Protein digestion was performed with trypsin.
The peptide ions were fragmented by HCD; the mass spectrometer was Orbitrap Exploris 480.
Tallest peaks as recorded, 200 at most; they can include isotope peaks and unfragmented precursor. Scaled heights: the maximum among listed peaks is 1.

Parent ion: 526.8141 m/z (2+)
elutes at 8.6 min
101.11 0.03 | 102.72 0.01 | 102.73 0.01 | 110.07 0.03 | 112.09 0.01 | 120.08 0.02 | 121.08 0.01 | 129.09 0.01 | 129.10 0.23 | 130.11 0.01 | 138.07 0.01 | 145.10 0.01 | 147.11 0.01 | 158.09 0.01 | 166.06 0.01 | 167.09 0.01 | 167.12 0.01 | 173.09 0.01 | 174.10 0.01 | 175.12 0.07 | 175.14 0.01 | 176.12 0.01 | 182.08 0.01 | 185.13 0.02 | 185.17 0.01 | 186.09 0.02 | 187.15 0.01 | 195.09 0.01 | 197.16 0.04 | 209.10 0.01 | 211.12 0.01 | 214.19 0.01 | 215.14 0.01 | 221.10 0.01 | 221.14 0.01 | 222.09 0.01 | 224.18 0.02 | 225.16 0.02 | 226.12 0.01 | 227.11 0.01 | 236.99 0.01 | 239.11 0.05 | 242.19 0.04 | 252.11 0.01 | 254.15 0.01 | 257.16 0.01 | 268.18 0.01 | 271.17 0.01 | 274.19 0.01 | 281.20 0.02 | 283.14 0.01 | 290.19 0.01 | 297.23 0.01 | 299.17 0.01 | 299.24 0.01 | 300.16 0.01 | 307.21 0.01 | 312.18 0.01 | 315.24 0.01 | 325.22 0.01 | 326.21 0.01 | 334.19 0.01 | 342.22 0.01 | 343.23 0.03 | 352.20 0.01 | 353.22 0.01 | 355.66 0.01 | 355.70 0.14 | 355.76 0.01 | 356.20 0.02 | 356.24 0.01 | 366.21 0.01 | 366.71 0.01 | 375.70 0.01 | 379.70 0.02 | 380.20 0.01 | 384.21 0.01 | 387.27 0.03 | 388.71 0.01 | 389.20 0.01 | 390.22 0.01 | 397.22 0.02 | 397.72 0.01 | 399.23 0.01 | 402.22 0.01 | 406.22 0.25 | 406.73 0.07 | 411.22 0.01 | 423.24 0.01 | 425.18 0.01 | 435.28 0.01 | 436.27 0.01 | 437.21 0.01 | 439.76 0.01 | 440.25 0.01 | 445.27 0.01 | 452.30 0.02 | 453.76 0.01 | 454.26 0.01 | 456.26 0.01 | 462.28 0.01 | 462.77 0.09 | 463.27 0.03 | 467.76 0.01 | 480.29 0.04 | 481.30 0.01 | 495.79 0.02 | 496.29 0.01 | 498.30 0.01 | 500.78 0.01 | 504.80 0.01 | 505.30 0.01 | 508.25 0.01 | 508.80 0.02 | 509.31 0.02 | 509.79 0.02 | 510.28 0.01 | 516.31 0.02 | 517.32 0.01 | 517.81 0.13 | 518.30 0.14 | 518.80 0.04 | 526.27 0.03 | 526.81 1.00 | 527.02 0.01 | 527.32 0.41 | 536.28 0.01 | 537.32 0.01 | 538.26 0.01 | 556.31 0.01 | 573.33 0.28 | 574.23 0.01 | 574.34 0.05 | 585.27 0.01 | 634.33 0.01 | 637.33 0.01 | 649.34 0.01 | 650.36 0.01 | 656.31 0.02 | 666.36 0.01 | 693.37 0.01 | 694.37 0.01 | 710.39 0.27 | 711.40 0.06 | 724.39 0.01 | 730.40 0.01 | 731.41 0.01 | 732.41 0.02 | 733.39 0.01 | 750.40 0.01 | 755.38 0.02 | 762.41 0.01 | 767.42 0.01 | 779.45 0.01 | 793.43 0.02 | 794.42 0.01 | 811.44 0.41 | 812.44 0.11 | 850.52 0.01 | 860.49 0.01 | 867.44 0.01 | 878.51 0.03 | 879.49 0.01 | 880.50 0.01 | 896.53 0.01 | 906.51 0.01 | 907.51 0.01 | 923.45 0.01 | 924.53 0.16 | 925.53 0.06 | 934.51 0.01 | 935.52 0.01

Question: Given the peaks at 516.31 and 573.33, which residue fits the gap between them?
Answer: The two peaks differ by 57.02; this matches glycine (G), residue mass 57.02.

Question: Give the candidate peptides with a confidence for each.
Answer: KLTHGELVR, 0.99

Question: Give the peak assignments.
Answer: 101.11 [a1], 110.07 [Imm-H], 112.09 [Imm-R-NH3], 158.09 [y1-NH3], 167.09 [internal HG-CO], 175.12 [y1], 176.12 [y1 isotope], 187.15 [internal LT-CO], 195.09 [internal HG], 211.12 [internal TH-CO], 214.19 [a2], 215.14 [internal LT], 221.10 [internal TH-H2O], 224.18 [b2-H2O], 225.16 [b2-NH3], 239.11 [internal TH], 242.19 [b2], 257.16 [y2-NH3], 274.19 [y2], 300.16 [internal GEL], 315.24 [a3], 325.22 [b3-H2O], 326.21 [b3-NH3], 334.19 [internal LTH-H2O], 343.23 [b3], 352.20 [internal LTH], 355.70 [y6++], 356.20 [y6++ isotope], 387.27 [y3], 390.22 [b7++], 397.22 [y7-H2O++], 397.72 [y7-H2O++ isotope], 406.22 [y7++], 406.73 [y7++ isotope], 425.18 [internal THGE], 439.76 [b8++], 452.30 [a4], 453.76 [y8-H2O++], 454.26 [y8-H2O++ isotope], 462.28 [b4-H2O], 462.77 [y8++], 463.27 [y8++ isotope], 480.29 [b4], 481.30 [b4 isotope], 498.30 [y4-H2O], 516.31 [y4], 517.32 [y4 isotope], 517.81 [precursor-H2O++], 518.30 [precursor-NH3++], 518.80 [precursor-NH3++ isotope], 526.81 [precursor++], 527.32 [precursor++ isotope], 537.32 [b5], 556.31 [y5-NH3], 573.33 [y5], 574.34 [y5 isotope], 649.34 [b6-NH3], 666.36 [b6], 693.37 [y6-NH3], 694.37 [y6-NH3 isotope], 710.39 [y6], 711.40 [y6 isotope], 762.41 [b7-NH3], 793.43 [y7-H2O], 811.44 [y7], 812.44 [y7 isotope], 850.52 [a8], 878.51 [b8], 906.51 [y8-H2O], 924.53 [y8], 925.53 [y8 isotope]
Probably co-isolated: ANIVATGDHR/2 at m/z 527.28, with 186.09 [b2], 299.17 [b3], 312.18 [y2], 585.27 [y5], 656.31 [y6], 755.38 [y7]